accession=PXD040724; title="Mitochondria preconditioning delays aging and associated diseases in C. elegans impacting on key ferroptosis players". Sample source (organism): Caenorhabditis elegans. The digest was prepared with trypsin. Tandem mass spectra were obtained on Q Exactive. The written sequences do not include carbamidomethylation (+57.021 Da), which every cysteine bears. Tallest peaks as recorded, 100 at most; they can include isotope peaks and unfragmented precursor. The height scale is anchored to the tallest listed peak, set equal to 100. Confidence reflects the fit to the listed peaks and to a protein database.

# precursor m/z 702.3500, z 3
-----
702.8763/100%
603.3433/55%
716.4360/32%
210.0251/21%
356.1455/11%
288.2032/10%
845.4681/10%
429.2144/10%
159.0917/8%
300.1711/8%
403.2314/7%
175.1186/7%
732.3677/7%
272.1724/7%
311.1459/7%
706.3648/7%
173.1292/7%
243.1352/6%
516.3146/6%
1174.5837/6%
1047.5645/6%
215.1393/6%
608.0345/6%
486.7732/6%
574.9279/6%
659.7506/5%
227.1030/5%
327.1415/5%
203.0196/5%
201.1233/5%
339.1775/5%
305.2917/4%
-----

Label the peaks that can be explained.
288.2032 = y2 | 403.2314 = y3 | 516.3146 = y4 | 603.3433 = y5 | 716.4360 = y6 | 845.4681 = y7 | 1174.5837 = y10 | 300.1711 = b2 | 429.2144 = b3 | 272.1724 = a2 | 173.1292 = IS-CO internal | 201.1233 = IS internal | 215.1393 = EL-CO internal | 227.1030 = PE internal | 243.1352 = EL internal | 356.1455 = PEE internal | 159.0917 = imm(W)

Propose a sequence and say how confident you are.
IWELEYPEEAEISLDRL
ID confidence: 99%
Close rivals: n/a

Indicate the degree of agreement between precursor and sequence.
The m/z should be 702.3528 in theory, so the error is -3.9 ppm.

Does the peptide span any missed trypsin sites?
Number missed: 1, directly after R16.

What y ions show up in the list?
y2, y3, y4, y5, y6, y7 and y10.